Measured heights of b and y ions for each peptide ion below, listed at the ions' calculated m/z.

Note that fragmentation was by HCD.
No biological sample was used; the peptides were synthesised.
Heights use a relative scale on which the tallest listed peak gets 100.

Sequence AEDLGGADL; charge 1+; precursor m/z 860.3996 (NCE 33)
BEGIN PEAKS
132.10 : 3 <y(1)>
201.09 : 30 <b(2)>
247.13 : 23 <y(2)>
316.11 : 100 <b(3)>
429.20 : 5 <b(4)>
432.21 : 6 <y(5)>
486.22 : 6 <b(5)>
543.24 : 8 <b(6)>
729.30 : 4 <b(8)>
END PEAKS

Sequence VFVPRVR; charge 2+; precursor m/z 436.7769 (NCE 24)
BEGIN PEAKS
175.12 : 34 <y(1)>
247.14 : 100 <b(2)>
264.17 : 33 <y(4)++>
274.19 : 3 <y(2)>
313.71 : 29 <y(5)++>
346.21 : 12 <b(3)>
387.24 : 25 <y(6)++>
430.29 : 2 <y(3)>
527.34 : 78 <y(4)>
599.37 : 9 <b(5)>
626.41 : 31 <y(5)>
698.43 : 16 <b(6)>
773.48 : 12 <y(6)>
END PEAKS

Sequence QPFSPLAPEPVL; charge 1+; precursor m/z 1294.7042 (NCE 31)
BEGIN PEAKS
226.12 : 4 <b(2)>
231.17 : 5 <y(2)>
328.22 : 100 <y(3)>
373.19 : 9 <b(3)>
457.27 : 6 <y(4)>
460.22 : 11 <b(4)>
554.32 : 52 <y(5)>
557.27 : 2 <b(5)>
670.36 : 7 <b(6)>
741.39 : 27 <b(7)>
835.49 : 19 <y(8)>
838.45 : 2 <b(8)>
922.52 : 5 <y(9)>
967.49 : 5 <b(9)>
1163.61 : 4 <b(11)>
END PEAKS

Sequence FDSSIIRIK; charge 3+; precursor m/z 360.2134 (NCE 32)
BEGIN PEAKS
147.11 : 10 <y(1)>
260.20 : 6 <y(2)>
263.10 : 10 <b(2)>
265.19 : 2 <y(4)++>
321.74 : 12 <y(5)++>
350.13 : 1 <b(3)>
365.25 : 13 <y(6)++>
408.77 : 10 <y(7)++>
416.30 : 30 <y(3)>
466.28 : 4 <y(8)++>
529.38 : 100 <y(4)>
642.47 : 45 <y(5)>
729.50 : 40 <y(6)>
816.53 : 2 <y(7)>
END PEAKS